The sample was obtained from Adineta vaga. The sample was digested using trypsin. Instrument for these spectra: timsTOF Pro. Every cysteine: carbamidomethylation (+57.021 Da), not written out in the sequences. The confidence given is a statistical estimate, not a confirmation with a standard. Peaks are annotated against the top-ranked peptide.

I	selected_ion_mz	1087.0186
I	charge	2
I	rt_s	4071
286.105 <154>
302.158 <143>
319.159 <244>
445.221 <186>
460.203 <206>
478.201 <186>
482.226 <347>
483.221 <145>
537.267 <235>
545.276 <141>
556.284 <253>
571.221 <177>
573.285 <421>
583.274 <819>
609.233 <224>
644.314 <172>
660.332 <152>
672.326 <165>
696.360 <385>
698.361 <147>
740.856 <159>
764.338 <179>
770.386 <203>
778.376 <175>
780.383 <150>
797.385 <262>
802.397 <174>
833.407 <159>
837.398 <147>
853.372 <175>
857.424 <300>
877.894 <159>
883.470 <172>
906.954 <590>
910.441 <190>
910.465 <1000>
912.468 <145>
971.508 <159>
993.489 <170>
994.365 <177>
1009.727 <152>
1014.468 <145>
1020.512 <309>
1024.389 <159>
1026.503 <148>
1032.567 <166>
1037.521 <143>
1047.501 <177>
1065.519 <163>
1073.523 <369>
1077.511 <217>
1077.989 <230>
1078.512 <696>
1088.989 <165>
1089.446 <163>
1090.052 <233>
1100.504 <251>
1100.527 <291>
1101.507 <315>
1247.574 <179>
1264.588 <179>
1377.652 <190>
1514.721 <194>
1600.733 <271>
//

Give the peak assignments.
y3 = 319.159, y4 = 482.226, y5 = 583.274, y6 = 696.360, y10 = 1100.504, y14 = 1600.733, y15++ = 857.424, y16++ = 906.954, b5 = 460.203, b6 = 573.285, b7 = 660.332, b8 = 797.385, b9 = 910.465, b10 = 1073.523, b10++ = 537.267, b16-H2O++ = 837.398, precursor-NH3++ = 1078.512, y10 13C = 1101.507

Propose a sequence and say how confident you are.
STGDVLSHLYTSTDLTYDGK
Confidence in the match: 0.99
Next best: n/a